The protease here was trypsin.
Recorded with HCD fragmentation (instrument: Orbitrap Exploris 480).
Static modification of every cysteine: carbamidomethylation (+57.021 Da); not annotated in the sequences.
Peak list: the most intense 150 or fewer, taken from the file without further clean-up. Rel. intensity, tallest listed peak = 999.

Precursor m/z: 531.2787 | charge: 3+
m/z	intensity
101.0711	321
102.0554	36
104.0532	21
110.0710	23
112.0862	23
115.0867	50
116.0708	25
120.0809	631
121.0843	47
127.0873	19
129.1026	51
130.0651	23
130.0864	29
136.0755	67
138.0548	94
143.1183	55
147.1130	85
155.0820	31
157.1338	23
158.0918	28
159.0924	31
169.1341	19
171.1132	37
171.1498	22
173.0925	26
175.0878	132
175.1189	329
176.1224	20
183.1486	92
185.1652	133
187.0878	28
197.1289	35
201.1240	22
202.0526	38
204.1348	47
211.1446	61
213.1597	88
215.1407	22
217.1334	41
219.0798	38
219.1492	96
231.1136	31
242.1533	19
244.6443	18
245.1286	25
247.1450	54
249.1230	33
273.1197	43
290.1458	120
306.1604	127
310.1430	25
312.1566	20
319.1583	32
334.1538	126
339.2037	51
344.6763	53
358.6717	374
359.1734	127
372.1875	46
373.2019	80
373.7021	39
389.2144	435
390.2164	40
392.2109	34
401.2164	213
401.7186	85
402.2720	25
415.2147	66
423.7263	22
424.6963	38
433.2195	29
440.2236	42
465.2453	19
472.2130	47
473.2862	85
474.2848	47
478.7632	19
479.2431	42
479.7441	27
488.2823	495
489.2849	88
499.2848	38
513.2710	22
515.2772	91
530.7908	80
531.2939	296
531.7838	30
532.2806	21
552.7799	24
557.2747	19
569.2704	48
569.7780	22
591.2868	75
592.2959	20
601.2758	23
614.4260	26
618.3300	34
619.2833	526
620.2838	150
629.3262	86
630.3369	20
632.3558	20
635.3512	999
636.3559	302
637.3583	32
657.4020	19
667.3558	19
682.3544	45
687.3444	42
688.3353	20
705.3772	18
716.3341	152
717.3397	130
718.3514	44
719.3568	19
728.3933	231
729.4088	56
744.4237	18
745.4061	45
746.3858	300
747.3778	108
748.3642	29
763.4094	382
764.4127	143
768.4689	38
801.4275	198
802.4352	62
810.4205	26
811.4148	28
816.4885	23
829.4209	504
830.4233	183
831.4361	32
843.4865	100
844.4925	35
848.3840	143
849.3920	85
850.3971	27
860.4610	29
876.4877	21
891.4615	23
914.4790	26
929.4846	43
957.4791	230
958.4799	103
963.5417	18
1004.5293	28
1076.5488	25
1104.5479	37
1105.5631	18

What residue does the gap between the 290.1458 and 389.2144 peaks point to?
The distance between the peaks is 99.0686, which fits the residue mass of valine (V), 99.0684.

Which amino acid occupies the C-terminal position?
The residue is arginine (R).

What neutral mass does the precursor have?
1590.814 Da, from (m/z − 1.00728) × 3.

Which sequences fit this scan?
1) FERGEPLQFVVDR 99%

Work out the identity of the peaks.
175.1189 y1 | 290.1458 y2 | 389.2144 y3 | 488.2823 y4 | 244.6443 y4(2+) | 635.3512 y5 | 763.4094 y6 | 876.4877 y7 | 433.2195 b3 | 619.2833 b5 | 310.1430 b5(2+) | 716.3341 b6 | 358.6717 b6(2+) | 829.4209 b7 | 415.2147 b7(2+) | 957.4791 b8 | 479.2431 b8(2+) | 1104.5479 b9 | 552.7799 b9(2+) | 158.0918 y1-NH3 | 273.1197 y2-NH3 | 372.1875 y3-NH3 | 618.3300 y5-NH3 | 745.4061 y6-H2O | 746.3858 y6-NH3 | 373.2019 y6-H2O(2+) | 478.7632 y8-NH3(2+) | 601.2758 b5-H2O | 811.4148 b7-H2O | 249.1230 a2 | 591.2868 a5 | 801.4275 a7 | 929.4846 a8 | 1076.5488 a9 | 183.1486 internal-PL-CO | 211.1446 internal-PL | 219.1492 internal-FV-CO | 247.1450 internal-FV | 339.2037 internal-PLQ | 440.2236 internal-RGEP | 472.2130 internal-ERGE | 101.0711 Imm-Q | 102.0554 Imm-E | 112.0862 Imm-R-NH3 | 120.0809 Imm-F | 121.0843 Imm-F+i | 176.1224 y1+i | 359.1734 b6(2+)+i | 373.7021 y6-H2O(2+)+i | 390.2164 y3+i | 479.7441 b8(2+)+i | 489.2849 y4+i | 620.2838 b5+i | 636.3559 y5+i | 637.3583 y5+2i | 717.3397 b6+i | 764.4127 y6+i | 802.4352 a7+i | 830.4233 b7+i | 958.4799 b8+i

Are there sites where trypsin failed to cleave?
The peptide has 1, after R3.

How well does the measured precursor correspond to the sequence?
Calculated m/z 531.2791 implies an error of -0.7 ppm.